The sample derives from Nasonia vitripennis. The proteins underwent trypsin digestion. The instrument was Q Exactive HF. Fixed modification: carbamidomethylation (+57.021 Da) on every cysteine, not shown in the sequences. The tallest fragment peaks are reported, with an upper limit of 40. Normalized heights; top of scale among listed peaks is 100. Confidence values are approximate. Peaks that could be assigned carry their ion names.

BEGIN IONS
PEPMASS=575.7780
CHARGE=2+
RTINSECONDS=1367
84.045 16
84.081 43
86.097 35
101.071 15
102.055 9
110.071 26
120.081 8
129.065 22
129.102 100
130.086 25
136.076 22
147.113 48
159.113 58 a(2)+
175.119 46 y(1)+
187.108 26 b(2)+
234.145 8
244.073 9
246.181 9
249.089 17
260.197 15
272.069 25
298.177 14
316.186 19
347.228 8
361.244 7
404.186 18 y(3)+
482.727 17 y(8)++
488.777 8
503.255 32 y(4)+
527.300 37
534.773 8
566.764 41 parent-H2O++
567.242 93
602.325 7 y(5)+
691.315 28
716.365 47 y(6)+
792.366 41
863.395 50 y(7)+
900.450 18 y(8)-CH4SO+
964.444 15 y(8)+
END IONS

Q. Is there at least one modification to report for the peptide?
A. Yes, the peptide carries oxidation on M4.

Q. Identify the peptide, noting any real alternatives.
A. SVTM(ox)NVVNDR - 0.99

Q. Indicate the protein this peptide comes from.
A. Lethal giant larvae homologue 2 domain-containing protein (A0A7M7H4I0), residues 564 to 573 (other genes whose proteins hold it: 5).

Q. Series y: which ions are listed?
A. y1, y3, y4, y5, y6, y7 and y8.

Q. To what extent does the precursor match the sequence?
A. The calculated m/z equals 575.7797; accordingly, the error equals -2.9 ppm.

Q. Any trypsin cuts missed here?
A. The peptide contains none.